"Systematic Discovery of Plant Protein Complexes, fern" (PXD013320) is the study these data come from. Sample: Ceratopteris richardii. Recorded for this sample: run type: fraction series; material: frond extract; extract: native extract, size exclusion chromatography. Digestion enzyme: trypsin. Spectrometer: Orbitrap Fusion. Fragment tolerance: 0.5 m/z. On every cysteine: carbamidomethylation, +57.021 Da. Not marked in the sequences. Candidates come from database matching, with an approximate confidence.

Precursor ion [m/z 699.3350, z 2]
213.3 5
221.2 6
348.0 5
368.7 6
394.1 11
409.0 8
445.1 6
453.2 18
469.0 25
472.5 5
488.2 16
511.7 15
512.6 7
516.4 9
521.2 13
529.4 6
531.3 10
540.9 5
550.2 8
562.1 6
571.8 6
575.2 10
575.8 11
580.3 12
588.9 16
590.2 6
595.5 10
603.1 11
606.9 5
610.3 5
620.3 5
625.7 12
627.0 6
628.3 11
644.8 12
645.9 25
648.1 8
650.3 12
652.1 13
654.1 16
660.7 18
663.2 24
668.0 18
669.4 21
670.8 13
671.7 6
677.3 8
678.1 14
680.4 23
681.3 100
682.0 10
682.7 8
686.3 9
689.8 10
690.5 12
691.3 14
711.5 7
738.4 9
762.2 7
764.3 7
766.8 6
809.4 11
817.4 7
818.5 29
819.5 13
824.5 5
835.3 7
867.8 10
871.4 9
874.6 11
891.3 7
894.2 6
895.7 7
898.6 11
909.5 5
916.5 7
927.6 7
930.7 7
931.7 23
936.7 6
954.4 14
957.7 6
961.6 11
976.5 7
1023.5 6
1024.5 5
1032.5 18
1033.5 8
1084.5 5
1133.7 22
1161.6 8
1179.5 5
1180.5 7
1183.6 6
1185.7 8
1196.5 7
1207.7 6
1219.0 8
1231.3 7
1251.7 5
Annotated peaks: 818.5 [y8], 931.7 [y9], 1032.5 [y10], 1179.5 [y11], 580.3 [b5], 738.4 [b7], 954.4 [b9], 1180.5 [b11], 1251.7 [b12], 1161.6 [y11-18], 690.5 [precursor-18(2+)], 819.5 [y8 13C], 1033.5 [y10 13C]
Possible identities:
- AM[Oxidation]FTLSASEEPAK (90%)
Elemental formula: C60H96N14O22S
Calculated monoisotopic mass: 1396.6544 Da
Intensity explained: 15%
Bonds covered: 8 of 12
Protein match: F-ATPase gamma subunit (KP509_04G095200, A0A8T2UZC2)
Location: 137-149
Taxon: Ceratopteris richardii
Precursor neutral mass: 1396.655 Da
Residues the ladder does not order: A1-M2, S6-A7, S8-E9, E10-P11